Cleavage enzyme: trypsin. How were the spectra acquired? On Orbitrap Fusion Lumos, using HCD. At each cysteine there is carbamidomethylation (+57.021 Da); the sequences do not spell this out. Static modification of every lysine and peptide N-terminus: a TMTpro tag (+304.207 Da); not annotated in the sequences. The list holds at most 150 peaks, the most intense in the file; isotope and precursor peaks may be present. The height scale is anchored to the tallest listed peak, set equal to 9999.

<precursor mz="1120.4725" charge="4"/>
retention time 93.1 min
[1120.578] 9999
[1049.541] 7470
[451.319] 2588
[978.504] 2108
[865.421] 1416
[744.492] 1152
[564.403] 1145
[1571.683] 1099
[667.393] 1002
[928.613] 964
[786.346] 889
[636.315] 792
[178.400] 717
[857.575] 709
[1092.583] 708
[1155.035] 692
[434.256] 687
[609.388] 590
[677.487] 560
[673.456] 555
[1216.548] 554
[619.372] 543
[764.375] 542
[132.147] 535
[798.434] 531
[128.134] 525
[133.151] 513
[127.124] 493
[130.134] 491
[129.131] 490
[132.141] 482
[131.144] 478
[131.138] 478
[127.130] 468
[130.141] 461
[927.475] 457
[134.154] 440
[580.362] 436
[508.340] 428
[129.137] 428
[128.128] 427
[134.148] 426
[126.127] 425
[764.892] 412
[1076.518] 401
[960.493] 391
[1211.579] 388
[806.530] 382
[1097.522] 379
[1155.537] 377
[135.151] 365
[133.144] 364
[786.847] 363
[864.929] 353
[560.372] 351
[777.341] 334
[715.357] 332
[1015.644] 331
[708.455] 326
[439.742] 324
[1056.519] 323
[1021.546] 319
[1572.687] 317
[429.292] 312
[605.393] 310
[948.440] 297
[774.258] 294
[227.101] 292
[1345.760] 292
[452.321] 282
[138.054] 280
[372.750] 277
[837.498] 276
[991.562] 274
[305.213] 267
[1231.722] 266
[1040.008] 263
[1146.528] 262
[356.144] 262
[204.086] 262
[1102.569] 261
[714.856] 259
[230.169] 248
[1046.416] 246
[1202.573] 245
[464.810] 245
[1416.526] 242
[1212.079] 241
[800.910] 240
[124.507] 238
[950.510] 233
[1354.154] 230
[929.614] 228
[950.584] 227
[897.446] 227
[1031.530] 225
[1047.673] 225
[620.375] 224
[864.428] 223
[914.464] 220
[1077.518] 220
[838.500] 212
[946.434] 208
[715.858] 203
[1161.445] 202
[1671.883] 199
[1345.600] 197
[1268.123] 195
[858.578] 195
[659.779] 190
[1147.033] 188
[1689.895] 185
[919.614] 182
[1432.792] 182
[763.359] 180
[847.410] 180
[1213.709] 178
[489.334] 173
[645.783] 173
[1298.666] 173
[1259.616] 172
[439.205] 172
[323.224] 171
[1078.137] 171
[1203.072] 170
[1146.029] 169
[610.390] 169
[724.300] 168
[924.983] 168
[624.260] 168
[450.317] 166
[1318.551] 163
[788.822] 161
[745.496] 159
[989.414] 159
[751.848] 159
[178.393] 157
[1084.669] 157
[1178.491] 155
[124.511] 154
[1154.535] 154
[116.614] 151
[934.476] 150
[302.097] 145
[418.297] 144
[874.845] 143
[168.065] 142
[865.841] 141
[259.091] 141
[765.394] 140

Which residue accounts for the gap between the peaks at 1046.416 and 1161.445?
The observed gap, 115.029, agrees with the residue mass of aspartate (D), 115.027.

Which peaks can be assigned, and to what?
451.32: y1; 564.40: y2; 1155.04: y17²⁺; 677.49: y3; 132.15: reporter ion; 128.13: reporter ion; 133.15: reporter ion; 127.12: reporter ion; 130.13: reporter ion; 129.13: reporter ion; 132.14: reporter ion; 131.14: reporter ion; 131.14: reporter ion; 127.13: reporter ion; 130.14: reporter ion; 134.15: reporter ion; 129.14: reporter ion; 128.13: reporter ion; 134.15: reporter ion; 126.13: reporter ion; 1211.58: y18²⁺; 806.53: y4; 1097.52: y16²⁺; 1155.54: y17²⁺+i; 135.15: reporter ion; 133.14: reporter ion; 948.44: b7-H3PO4; 452.32: y1+i; 305.21: tag ion; 1040.01: y15²⁺; 1146.53: y17-NH3²⁺; 1046.42: b7; 1202.57: y18-H2O²⁺; 1416.53: b11-H3PO4; 1212.08: y18²⁺+i; 1354.15: y21²⁺; 1047.67: y6; 1161.45: b8; 1268.12: y19²⁺; 1147.03: y17-NH3²⁺+i; 919.61: y5; 763.36: b4-H3PO4; 1259.62: y19-NH3²⁺; 1203.07: y18-H2O²⁺+i; 1146.03: y17-H2O²⁺; 924.98: y13²⁺; 1178.49: b9-H3PO4

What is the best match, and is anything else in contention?
MES[Phospho]EGGADDS[Phospho]AEEGDLLDDDDNEDRGDDQLELIK
Certainty: secure, 98%
Lower-ranked matches: none found

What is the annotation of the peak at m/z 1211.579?
For m/z 1211.579, the assignment is y18²⁺: the last 18 residues (LDDDDNEDRGDDQLELIK), charge 2+.

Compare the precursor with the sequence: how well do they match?
Taking 1120.4735 as the calculated m/z, the error equals -0.9 ppm.

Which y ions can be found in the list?
y1, y2, y3, y4, y5, y6, y13, y15, y16, y17, y18, y19 and y21.